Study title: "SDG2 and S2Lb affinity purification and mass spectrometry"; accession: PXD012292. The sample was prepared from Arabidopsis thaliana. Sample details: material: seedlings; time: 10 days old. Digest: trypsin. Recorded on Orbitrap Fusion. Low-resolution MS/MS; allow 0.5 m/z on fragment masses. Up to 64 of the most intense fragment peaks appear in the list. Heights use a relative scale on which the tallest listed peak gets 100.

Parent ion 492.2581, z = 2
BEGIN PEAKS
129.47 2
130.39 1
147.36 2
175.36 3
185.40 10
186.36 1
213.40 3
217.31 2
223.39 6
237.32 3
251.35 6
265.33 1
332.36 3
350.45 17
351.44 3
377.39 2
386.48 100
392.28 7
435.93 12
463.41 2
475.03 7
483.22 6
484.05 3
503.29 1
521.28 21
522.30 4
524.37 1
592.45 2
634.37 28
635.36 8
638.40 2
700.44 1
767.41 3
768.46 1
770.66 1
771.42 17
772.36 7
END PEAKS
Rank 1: LVHIEGC(cam)R (99%)
Molecular formula: C41H70N14O12S
Calculated monoisotopic mass: 982.5018 Da
Precursor error: -0.2 ppm
Intensity explained: 83%
Neutral mass: 982.502 Da
Order taken from the database: G6-C7
Assignments: y1 +R = 175.36; y3 +GC(cam) = 392.28; y4 +E = 521.28; y5 +I = 634.37; y6 +H = 771.42; y6(2+) = 386.48; y7(2+) +V = 435.93; b2 +LV = 213.40; b3 +H = 350.45; b4 +I = 463.41; b5 +E = 592.45; y4-18 = 503.29; b3-18 = 332.36; a2 = 185.40; b3 M+1 = 351.44; y4 M+1 = 522.30; y5 M+1 = 635.36; y6 M+1 = 772.36